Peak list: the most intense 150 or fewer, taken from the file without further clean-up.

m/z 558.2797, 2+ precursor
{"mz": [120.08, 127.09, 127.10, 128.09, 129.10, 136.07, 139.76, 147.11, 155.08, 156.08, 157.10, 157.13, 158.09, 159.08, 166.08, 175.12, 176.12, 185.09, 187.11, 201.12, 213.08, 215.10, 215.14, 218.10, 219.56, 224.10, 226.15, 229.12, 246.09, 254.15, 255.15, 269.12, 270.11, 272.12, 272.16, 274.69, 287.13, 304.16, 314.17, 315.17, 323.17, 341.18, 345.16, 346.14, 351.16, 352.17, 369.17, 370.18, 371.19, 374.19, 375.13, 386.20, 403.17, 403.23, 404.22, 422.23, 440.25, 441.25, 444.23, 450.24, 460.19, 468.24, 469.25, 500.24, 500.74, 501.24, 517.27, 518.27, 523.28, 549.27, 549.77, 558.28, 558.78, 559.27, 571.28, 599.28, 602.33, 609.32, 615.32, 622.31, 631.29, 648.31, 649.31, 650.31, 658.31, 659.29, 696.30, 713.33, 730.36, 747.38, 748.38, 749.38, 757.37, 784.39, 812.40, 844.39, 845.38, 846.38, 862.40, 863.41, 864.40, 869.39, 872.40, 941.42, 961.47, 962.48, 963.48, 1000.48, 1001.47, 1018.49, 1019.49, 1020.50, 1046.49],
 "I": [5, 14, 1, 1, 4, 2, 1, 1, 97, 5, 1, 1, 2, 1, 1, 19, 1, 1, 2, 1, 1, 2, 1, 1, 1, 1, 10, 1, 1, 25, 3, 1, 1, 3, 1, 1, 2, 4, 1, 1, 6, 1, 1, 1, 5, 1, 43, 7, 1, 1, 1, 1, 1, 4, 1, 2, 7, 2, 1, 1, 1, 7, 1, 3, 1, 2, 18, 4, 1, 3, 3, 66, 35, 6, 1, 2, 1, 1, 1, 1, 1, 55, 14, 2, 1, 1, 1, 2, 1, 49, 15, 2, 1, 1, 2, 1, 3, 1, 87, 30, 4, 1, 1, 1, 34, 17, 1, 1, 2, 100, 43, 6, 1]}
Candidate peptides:
- PGVDVMNVER (almost certain, 99%)
Modifications: none
Theoretical neutral mass: 1114.5441 Da
Matched intensity: 94%
Source protein: Large ribosomal subunit protein uL4 (rpl-4, O02056)
Residues: 224-233
Protein's organism: Caenorhabditis elegans
Termini: one end was not made by the enzyme
Residues whose order the peaks leave open: none
Interpreted peaks:
175.12	y1
304.16	y2
403.23	y3
517.27	y4
648.31	y5
747.38	y6
374.19	y6++
862.40	y7
961.47	y8
1018.49	y9
155.08	b2
254.15	b3
369.17	b4
468.24	b5
599.28	b6
713.33	b7
812.40	b8
158.09	y1-NH3
287.13	y2-NH3
386.20	y3-NH3
631.29	y5-NH3
844.39	y7-H2O
845.38	y7-NH3
1000.48	y9-H2O
1001.47	y9-NH3
351.16	b4-H2O
450.24	b5-H2O
696.30	b7-NH3
127.09	a2
226.15	a3
341.18	a4
440.25	a5
571.28	a6
549.27	prec-H2O++
558.28	prec++
129.10	int GV-CO
157.10	int GV
187.11	int VD-CO
201.12	int VE-CO
215.10	int VD
218.10	int MN-CO
229.12	int VE
246.09	int MN
272.12	int GVD
314.17	int VDV
345.16	int VMN
371.19	int GVDV
444.23	int VMNV
460.19	int DVMN
128.09	a2 isotope
156.08	b2 isotope
176.12	y1 isotope
255.15	b3 isotope
352.17	b4-H2O isotope
370.18	b4 isotope
441.25	a5 isotope
469.25	b5 isotope
518.27	y4 isotope
549.77	prec-H2O++ isotope
558.78	prec++ isotope
649.31	y5 isotope
650.31	y5 2nd isotope
748.38	y6 isotope
749.38	y6 2nd isotope
846.38	y7-NH3 isotope
863.41	y7 isotope
962.48	y8 isotope
963.48	y8 2nd isotope
1019.49	y9 isotope
1020.50	y9 2nd isotope

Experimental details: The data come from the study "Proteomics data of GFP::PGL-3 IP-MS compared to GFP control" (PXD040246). This one is from Caenorhabditis elegans. Conditions of this sample: material: embryos; treatment: heat stress (26 °C); extract: GFP-Trap immunoprecipitation. Peptides were produced with trypsin as the protease. These are HCD spectra acquired on Orbitrap Exploris 480.